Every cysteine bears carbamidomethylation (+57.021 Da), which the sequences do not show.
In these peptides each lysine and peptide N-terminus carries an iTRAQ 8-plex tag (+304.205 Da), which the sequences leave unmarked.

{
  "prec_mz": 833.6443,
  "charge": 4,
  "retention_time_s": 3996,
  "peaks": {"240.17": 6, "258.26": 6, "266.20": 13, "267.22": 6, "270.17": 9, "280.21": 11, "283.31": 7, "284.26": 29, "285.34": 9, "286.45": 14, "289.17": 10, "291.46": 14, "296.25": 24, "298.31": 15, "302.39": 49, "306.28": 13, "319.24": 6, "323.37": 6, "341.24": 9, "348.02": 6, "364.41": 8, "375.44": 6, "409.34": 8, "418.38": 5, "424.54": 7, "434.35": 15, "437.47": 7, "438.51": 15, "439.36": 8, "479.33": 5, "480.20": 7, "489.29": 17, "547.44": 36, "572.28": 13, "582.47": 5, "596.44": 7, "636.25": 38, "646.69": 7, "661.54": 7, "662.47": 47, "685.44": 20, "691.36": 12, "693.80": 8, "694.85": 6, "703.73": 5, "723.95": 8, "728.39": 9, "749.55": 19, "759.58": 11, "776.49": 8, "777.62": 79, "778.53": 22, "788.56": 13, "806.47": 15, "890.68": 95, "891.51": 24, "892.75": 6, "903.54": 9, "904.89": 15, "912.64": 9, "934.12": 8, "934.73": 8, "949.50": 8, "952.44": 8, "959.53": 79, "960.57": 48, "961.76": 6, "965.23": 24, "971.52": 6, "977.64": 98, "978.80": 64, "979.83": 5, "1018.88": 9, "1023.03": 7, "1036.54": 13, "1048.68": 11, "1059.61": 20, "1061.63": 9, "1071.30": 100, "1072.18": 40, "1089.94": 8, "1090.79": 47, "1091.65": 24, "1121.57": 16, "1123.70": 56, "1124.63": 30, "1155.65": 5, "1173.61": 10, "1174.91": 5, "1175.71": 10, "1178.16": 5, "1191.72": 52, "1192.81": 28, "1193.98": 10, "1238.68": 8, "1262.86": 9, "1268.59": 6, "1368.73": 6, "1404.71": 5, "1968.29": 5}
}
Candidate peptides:
1) ELDDISLTPDPEPTHEDPNYLM[+15.9949]ANER [0.99]
Calculated monoisotopic mass: 3330.5505 Da | Error: -0.7 ppm | Bond coverage: 16 of 25 | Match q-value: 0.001 | Protein: Protein RUFY3 (Rufy3, Q5FVJ0) | Location: 44-69 | Order not shown by the fragments: P9-D10, P11-E16, P18-N19, N24-R26
Annotated peaks: {"418.38": "y3", "489.29": "y4", "636.25": "y5", "749.55": "y6", "375.44": "y6++", "912.64": "y7", "1123.70": "y9", "1238.68": "y10", "965.23": "y16++", "1071.30": "y18++", "1121.57": "y19++", "1178.16": "y20++", "434.35": "b1", "547.44": "b2", "662.47": "b3", "777.62": "b4", "890.68": "b5", "977.64": "b6", "1090.79": "b7", "1191.72": "b8", "759.58": "b4-H2O", "959.53": "b6-H2O", "1173.61": "b8-H2O", "778.53": "b4 13C", "891.51": "b5 13C", "960.57": "b6-H2O 13C", "978.80": "b6 13C", "1091.65": "b7 13C", "1124.63": "y9 13C", "1192.81": "b8 13C"}

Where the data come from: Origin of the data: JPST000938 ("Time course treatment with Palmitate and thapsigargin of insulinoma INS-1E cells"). The sample analysed here came from Rattus rattus. Experimental condition: material: INS-1E insulinoma cells; strain: INS-1E. The digest was prepared with trypsin. Mass spectrometer: LTQ Orbitrap Velos. Fragmentation method: CID. MS2 resolution: low (0.5 m/z tolerance).